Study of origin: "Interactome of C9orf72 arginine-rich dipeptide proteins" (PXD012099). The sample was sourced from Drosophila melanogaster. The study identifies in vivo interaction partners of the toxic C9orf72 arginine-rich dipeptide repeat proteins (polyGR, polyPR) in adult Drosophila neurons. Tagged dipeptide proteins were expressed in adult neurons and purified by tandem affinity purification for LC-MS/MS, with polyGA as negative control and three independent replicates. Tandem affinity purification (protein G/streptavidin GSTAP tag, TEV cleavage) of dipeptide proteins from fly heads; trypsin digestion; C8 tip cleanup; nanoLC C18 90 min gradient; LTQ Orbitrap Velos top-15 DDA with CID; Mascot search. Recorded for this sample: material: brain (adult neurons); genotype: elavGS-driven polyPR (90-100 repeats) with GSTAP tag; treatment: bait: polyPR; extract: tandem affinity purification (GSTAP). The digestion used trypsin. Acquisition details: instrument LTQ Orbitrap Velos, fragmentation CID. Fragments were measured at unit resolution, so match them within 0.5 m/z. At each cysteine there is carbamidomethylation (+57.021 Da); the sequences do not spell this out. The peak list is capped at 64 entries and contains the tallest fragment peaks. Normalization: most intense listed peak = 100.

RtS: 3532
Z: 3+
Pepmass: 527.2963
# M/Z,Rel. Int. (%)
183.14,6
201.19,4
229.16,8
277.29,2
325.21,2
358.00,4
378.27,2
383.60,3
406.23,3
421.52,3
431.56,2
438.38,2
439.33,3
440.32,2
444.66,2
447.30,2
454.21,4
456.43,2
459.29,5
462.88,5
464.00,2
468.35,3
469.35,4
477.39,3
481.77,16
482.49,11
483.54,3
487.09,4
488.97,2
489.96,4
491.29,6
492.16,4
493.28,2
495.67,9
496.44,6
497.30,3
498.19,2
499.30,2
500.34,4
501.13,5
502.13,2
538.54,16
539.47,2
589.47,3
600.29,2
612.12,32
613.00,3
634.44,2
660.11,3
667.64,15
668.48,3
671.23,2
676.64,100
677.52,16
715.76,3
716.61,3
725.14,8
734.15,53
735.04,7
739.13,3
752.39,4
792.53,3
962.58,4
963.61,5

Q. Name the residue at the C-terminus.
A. Lysine, written K.

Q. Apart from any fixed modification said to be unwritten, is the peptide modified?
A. The answer is no.

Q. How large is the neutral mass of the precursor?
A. Taking the proton mass 1.00728 off the m/z and then multiplying by 3 gives 1578.867 Da.

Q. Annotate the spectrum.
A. 201.19 is a2, 229.16 is b2, 481.77 is y8^2+, 538.54 is y9^2+, 589.47 is y5, 600.29 is b5-18, 612.12 is y10^2+, 667.64 is y11-18^2+, 676.64 is y11^2+, 734.15 is y12^2+, 752.39 is y6, 962.58 is y8

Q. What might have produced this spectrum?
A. LDEFLPIYSQVKK
Certainty: 0.99

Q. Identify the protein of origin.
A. Myosin light chain alkali (Mlc1, P06742), residues 63 to 75 (not unique: other genes encoding it, 2).